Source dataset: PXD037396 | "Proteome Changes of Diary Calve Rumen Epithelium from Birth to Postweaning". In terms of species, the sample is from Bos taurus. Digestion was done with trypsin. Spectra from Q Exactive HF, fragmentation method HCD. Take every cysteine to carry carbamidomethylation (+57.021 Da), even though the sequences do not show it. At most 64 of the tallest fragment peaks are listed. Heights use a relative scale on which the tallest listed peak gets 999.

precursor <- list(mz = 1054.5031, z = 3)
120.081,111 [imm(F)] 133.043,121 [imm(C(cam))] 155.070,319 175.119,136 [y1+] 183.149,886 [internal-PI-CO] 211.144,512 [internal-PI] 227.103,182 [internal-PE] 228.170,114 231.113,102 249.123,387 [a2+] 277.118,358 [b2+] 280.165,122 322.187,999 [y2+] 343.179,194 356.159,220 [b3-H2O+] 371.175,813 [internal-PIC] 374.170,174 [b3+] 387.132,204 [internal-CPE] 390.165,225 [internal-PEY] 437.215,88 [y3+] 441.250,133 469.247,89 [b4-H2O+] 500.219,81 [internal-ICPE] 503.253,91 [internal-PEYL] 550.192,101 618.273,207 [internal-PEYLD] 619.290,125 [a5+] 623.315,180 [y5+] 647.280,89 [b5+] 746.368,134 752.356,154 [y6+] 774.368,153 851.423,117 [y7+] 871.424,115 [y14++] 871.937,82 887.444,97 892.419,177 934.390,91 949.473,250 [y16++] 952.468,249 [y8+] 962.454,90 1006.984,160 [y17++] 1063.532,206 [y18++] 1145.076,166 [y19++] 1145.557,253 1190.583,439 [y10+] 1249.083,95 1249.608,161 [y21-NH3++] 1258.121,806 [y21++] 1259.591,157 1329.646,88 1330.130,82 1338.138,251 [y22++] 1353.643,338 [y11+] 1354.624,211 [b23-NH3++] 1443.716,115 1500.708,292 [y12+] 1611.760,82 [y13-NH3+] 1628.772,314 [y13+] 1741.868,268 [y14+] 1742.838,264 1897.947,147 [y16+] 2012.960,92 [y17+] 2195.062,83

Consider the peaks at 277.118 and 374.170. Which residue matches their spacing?
The gap comes to 97.052. The residue that fits is proline (P), residue mass 97.053.

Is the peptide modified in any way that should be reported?
No reportable modification.

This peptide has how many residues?
A total of 26 residues.

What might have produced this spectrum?
EFPICPEYLDGVIQFYHTTVESVDFR
Assignment confidence: 0.99

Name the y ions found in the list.
y1, y2, y3, y5, y6, y7, y8, y10, y11, y12, y13, y14, y16, y17, y18, y19, y21 and y22.

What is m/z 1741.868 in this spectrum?
m/z 1741.868: y14+, the last 14 residues (IQFYHTTVESVDFR), charge 1+.

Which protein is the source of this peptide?
Serpin family B member 12 (SERPINB12, E1BDF5), residues 143 to 168.